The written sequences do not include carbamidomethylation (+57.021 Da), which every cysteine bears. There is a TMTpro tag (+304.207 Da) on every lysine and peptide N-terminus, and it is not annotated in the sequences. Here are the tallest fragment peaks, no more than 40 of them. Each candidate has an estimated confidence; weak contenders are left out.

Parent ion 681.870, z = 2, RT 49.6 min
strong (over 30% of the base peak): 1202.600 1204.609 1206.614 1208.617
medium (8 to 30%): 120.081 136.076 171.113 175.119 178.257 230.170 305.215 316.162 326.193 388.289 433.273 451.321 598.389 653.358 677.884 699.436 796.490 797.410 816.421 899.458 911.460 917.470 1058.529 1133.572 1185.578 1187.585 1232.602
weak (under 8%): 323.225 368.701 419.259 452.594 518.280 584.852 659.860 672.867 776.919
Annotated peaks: {"y1": 175.119, "y7": 797.410, "y8": 911.460, "b3": 653.358, "b4": 816.421, "b5": 917.470, "y3-NH3": 316.162, "b5-H2O": 899.458, "prec-H2O(2+)": 672.867, "F immonium": 120.081, "Y immonium": 136.076, "tag ion": 305.215}
First choice: FNSYTLTGR
P(correct): 99%
Modified residues: only the fixed ones
Elemental formula: C55[13C]7H96N14[15N]2O18
Calculated monoisotopic mass: 1361.7264 Da
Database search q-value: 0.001
Source protein: ATP synthase F(0) complex subunit k, mitochondrial (Atp5mk, Q78IK2)
Residues: 19-27
Species: Mus musculus
Precursor neutral mass: 1361.725 Da

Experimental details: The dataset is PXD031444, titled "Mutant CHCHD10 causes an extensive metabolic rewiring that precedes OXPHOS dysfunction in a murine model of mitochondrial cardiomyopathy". Species sampled: Mus musculus. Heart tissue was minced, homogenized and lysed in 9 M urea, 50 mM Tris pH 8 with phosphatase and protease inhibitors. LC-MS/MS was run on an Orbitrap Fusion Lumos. Sample conditions: material: heart. Protein cleavage by trypsin. The instrument in this experiment was Orbitrap Fusion Lumos; ions were fragmented by HCD.